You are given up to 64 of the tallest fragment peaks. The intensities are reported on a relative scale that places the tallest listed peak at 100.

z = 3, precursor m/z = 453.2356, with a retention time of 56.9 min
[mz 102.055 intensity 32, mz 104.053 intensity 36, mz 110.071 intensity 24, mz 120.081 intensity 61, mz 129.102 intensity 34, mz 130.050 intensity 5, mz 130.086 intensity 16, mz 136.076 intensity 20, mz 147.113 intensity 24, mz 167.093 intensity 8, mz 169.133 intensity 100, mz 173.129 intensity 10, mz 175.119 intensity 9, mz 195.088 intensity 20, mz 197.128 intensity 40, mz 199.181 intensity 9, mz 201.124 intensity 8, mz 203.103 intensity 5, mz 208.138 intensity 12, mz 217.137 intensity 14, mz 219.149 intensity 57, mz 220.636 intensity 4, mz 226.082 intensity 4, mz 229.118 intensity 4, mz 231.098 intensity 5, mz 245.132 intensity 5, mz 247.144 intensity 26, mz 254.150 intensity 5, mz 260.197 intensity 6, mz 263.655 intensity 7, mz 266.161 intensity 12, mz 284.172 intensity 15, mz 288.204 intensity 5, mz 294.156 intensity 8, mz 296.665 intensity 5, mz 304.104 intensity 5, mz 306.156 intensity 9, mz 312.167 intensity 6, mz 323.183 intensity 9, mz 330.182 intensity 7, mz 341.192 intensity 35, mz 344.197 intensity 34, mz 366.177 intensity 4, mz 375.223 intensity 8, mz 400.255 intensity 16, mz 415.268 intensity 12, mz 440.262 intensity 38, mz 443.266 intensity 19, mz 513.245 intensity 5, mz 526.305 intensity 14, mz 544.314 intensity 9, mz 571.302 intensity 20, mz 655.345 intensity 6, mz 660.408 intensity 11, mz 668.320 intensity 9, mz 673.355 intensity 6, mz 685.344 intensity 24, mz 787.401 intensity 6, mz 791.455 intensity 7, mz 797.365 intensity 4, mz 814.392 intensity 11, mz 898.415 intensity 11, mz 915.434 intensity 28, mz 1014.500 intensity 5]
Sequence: PVFVTENMVGHK (confidence 0.99)
Molecular formula: C61H96N16O17S; Cleavages seen: 10 of 11; Neutral mass: 1356.685 Da; Specificity: one end was not made by the enzyme
Annotated peaks: immonium E at 102.055; immonium M at 104.053; immonium H at 110.071; immonium F at 120.081; y1-18 at 129.102; y1-17 at 130.086; y1 at 147.113; int(GH-28) at 167.093; a2 at 169.133; int(VT-28) at 173.129; int(GH) at 195.088; b2 at 197.128; int(VT) at 201.124; int(TE-28) at 203.103; int(VF-28) at 219.149; y4^2 at 220.636; int(TE) at 231.098; int(VF) at 247.144; y2-18 at 266.161; y2 at 284.172; int(VGH) at 294.156; y3-18 at 323.183; y3 at 341.192; b3 at 344.197; a4 at 415.268; y4 at 440.262; b4 at 443.266; b5-18 at 526.305; b5 at 544.314; y5 at 571.302; b6-18 at 655.345; y6-17 at 668.320; b6 at 673.355; y6 at 685.344; b7 at 787.401; y7-17 at 797.365; y7 at 814.392; y8-17 at 898.415; y8 at 915.434; y9 at 1014.500

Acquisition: The analysed material came from Maribacter sp. MAR_2009_72. The sample: strain: MAR_2009_72 (DSM 29384); material: cells; medium: HaHa_100V with 0.3 g/L casamino acids; treatment: galactose; dose: 2 g/L; time: harvest at OD600 0.25. Digestion enzyme: trypsin. Acquisition: HCD on Q Exactive HF.